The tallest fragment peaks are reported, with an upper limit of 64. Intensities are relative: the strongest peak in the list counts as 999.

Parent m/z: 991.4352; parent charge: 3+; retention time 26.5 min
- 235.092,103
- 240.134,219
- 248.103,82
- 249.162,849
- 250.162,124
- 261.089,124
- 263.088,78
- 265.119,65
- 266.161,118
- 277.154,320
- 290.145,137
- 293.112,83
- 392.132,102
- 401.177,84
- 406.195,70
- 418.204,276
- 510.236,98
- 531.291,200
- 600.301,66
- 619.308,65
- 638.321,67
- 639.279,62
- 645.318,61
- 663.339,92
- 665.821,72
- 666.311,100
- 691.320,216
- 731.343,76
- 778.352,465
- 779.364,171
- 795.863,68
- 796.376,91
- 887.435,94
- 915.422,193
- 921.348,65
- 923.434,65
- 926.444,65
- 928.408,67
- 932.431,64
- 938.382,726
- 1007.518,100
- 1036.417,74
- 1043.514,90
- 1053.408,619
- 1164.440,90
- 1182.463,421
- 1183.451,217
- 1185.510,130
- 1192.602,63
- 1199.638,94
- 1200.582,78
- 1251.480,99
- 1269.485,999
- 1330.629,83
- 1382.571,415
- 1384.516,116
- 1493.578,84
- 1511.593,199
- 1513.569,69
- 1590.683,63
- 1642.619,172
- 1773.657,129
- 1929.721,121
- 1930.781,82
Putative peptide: LYEKEDHKGVMMELSEDC(cam)SC(cam)IQDR
Chance of being right: 0.99
Runners-up: none found
Modified residues: carbamidomethylation on C18 and carbamidomethylation on C20
Chemical formula: C121H194N34O45S4
Calculated monoisotopic mass: 2971.2820 Da
Explained intensity: 75%
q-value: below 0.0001
Protein's organism: Mus musculus
Precursor neutral mass: 2971.284 Da
Peak assignments:
235.092	internal MM-CO
249.162	a2
261.089	internal ME
263.088	internal MM
265.119	internal YE-CO
266.161	internal HK
277.154	b2
290.145	y2
293.112	internal YE
392.132	internal MME
401.177	y3-NH3
406.195	b3
418.204	y3
531.291	y4
600.301	b10 2+
645.318	b5-H2O
663.339	b5
665.821	b11 2+
691.320	y5
731.343	b12 2+
778.352	b6
795.863	b13 2+
915.422	b7
921.348	y7-NH3
938.382	y7
1043.514	b8
1053.408	y8
1164.440	y9-H2O
1182.463	y9
1251.480	y10-H2O
1269.485	y10
1330.629	b11
1382.571	y11
1493.578	y12-H2O
1511.593	y12
1642.619	y13
1773.657	y14

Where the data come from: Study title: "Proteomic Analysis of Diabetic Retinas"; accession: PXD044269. This one is from Mus musculus. Recorded for this sample: strain: C57BL/6J; material: retina; extract: global proteome (no glycan enrichment). Digestion enzyme: trypsin. The instrument was LTQ Orbitrap Velos.